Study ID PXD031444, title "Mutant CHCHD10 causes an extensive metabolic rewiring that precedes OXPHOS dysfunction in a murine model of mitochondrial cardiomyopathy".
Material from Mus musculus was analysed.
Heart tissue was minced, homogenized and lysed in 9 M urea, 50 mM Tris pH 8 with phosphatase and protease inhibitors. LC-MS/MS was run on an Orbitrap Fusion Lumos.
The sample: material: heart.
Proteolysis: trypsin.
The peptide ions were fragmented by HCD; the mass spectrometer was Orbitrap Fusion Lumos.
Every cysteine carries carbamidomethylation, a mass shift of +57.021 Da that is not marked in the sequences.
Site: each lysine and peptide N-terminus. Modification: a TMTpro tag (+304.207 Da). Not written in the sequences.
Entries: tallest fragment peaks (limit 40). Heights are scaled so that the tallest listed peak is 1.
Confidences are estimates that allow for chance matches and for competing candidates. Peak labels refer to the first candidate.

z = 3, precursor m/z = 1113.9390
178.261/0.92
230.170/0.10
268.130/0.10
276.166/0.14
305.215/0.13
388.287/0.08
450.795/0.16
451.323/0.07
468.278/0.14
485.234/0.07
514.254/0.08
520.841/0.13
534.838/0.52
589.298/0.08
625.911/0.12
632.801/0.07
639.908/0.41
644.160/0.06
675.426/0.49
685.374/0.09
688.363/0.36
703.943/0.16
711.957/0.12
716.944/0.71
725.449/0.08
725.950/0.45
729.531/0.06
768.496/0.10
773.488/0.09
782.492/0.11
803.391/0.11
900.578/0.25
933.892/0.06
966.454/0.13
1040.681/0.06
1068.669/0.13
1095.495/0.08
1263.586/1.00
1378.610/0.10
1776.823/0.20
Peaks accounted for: y2 276.166 | y5 589.298 | y6 688.363 | y7 803.391 | y8 966.454 | y9 1095.495 | y11 1263.586 | y12 1378.610 | y16 1776.823 | b1 468.278 | b2 900.578 | b2²⁺ 450.795 | b4 1068.669 | b4²⁺ 534.838 | b6²⁺ 639.908 | b7²⁺ 675.426 | b8²⁺ 725.950 | b9²⁺ 782.492 | y4-NH3 485.234 | b8-H2O²⁺ 716.944 | b9-H2O²⁺ 773.488 | a4 1040.681 | int PSTLD 514.254 | tag ion 305.215
ID: YKPAPLATLPSTLDPAEYDVSPETR (99%)
Elemental formula: C139[13C]14H241N31[15N]4O47; Error: +1.7 ppm; Share of listed intensity explained: 72%; Protein match: NADH dehydrogenase [ubiquinone] 1 beta subcomplex subunit 4 (Ndufb4, Q9CQC7); Residues: 6-30; Taxon: Mus musculus; Order not fixed by the main ion series: P3-A4, P5-L6, P10-L13, P15-A16, S21-E23, T24-R25